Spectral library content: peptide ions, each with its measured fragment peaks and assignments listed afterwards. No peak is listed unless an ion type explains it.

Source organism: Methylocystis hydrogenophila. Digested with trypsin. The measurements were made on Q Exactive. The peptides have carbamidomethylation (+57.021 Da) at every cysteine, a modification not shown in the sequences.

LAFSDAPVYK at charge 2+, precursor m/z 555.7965
84.081 = 3 immonium K-NH3
86.097 = 67 immonium L/I
120.081 = 100 immonium F
129.103 = 5 y1-H2O
130.086 = 3 y1-NH3
136.076 = 4 immonium Y
147.113 = 6 y1
157.134 = 44 a2
169.134 = 2 internal PV-CO
185.128 = 36 b2
191.118 = 6 internal AF-CO
197.128 = 4 internal PV
207.112 = 10 internal FS-CO
219.113 = 2 internal AF
235.106 = 7 internal FS
292.165 = 2 y2-H2O
310.176 = 13 y2
332.196 = 3 b3
350.134 = 3 internal FSD
360.191 = 4 internal PVY
421.172 = 3 internal AFSD
454.729 = 2 y8-H2O²⁺
463.733 = 4 y8²⁺
490.246 = 2 y9-H2O²⁺
506.297 = 23 y4
577.334 = 19 y5
692.360 = 17 y6
761.384 = 2 y7-H2O
779.393 = 39 y7
908.448 = 2 y8-H2O
926.461 = 34 y8
997.501 = 13 y9
How sure: confident

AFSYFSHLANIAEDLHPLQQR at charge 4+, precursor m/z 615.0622
175.119 = 5 y1
191.118 = 55 a2
219.113 = 14 b2
223.108 = 14 internal SY-CO
223.155 = 4 internal HL-CO
225.098 = 5 internal SH
235.108 = 3 internal FS
251.102 = 6 internal SY
251.150 = 10 internal HL
288.134 = 3 b3-H2O
303.177 = 3 y2
306.145 = 4 b3
321.190 = 5 y5²⁺
372.167 = 4 internal FSH
389.719 = 12 y6²⁺
431.236 = 5 y3
446.262 = 5 y7²⁺
503.775 = 3 y8²⁺
544.323 = 4 y4
585.646 = 5 y15³⁺
585.982 = 7 y15³⁺ 13C
603.813 = 10 y10²⁺
624.345 = 4 y5-NH3
641.373 = 100 y5
660.355 = 3 y11²⁺
663.682 = 8 y17³⁺
717.381 = 5 y12²⁺
718.033 = 6 y18³⁺
747.047 = 23 y19³⁺
752.895 = 14 y13²⁺
778.432 = 18 y6
809.438 = 10 y14²⁺
877.972 = 6 y15²⁺
891.517 = 4 y7
1006.546 = 6 y8
1135.591 = 7 y9
1206.622 = 8 y10
How sure: confident

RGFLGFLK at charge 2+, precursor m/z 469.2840
84.081 = 40 immonium K-NH3
86.097 = 100 immonium L/I
101.108 = 4 immonium K
120.081 = 54 immonium F
129.102 = 61 y1-H2O
130.086 = 62 y1-NH3
147.113 = 99 y1
242.185 = 5 y2-H2O
243.168 = 1 y2-NH3
260.197 = 25 y2
266.156 = 2 b5²⁺
407.267 = 1 y3
460.279 = 5 parent-H2O²⁺
460.772 = 8 parent-NH3²⁺
464.287 = 1 y4
474.282 = 4 b4
514.276 = 2 b5-NH3
531.304 = 44 b5
650.377 = 41 a6
661.345 = 6 b6-NH3
678.372 = 84 b6
763.461 = 53 a7
791.456 = 36 b7
How sure: confident

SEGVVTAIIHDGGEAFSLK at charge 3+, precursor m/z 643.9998
147.113 = 26 y1
157.097 = 7 internal GV
157.133 = 49 internal AI-CO
173.129 = 7 internal VT-CO
183.113 = 9 internal VT-H2O
185.129 = 21 internal AI
189.087 = 100 a2
201.123 = 14 internal VT
217.082 = 91 b2
254.150 = 30 internal VTA-H2O
256.093 = 8 b3-H2O
256.165 = 7 internal GVV
260.196 = 11 y2
272.160 = 28 internal VTA
274.103 = 80 b3
286.176 = 14 internal TAI
345.177 = 40 a4
347.229 = 12 y3
373.172 = 20 b4
385.245 = 19 internal VTAI
494.298 = 7 y4
530.757 = 40 y10²⁺
565.333 = 11 y5
587.300 = 18 y11²⁺
679.359 = 24 y13²⁺
729.884 = 49 y14²⁺
751.395 = 10 y7
779.418 = 60 y15²⁺
808.419 = 28 y8
857.461 = 45 y17²⁺
923.446 = 37 y9
1060.505 = 82 y10
1173.592 = 41 y11
1286.679 = 14 y12
1458.764 = 6 y14
How sure: confident

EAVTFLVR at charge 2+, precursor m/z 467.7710
72.081 = 100 immonium V
74.061 = 7 immonium T
84.045 = 5 immonium E-H2O
86.097 = 19 immonium L/I
102.055 = 9 a1
120.081 = 8 immonium F
143.118 = 5 internal AV-CO
171.112 = 5 internal AV
173.092 = 31 a2
173.128 = 11 internal VT-CO
175.119 = 25 y1
183.076 = 20 b2-H2O
183.112 = 5 internal VT-H2O
201.087 = 34 b2
201.123 = 15 internal VT
221.128 = 14 internal TF-CO
249.123 = 7 internal TF
257.160 = 5 y2-NH3
267.673 = 3 y4²⁺
274.187 = 17 y2
282.145 = 9 b3-H2O
300.156 = 2 b3
318.196 = 4 y5²⁺
358.726 = 3 y6-H2O²⁺
362.206 = 2 internal TFL
370.244 = 3 y3-NH3
383.192 = 15 b4-H2O
387.271 = 46 y3
517.312 = 2 y4-NH3
534.340 = 60 y4
617.377 = 3 y5-H2O
618.361 = 2 y5-NH3
635.387 = 95 y5
734.455 = 27 y6
805.490 = 4 y7
How sure: confident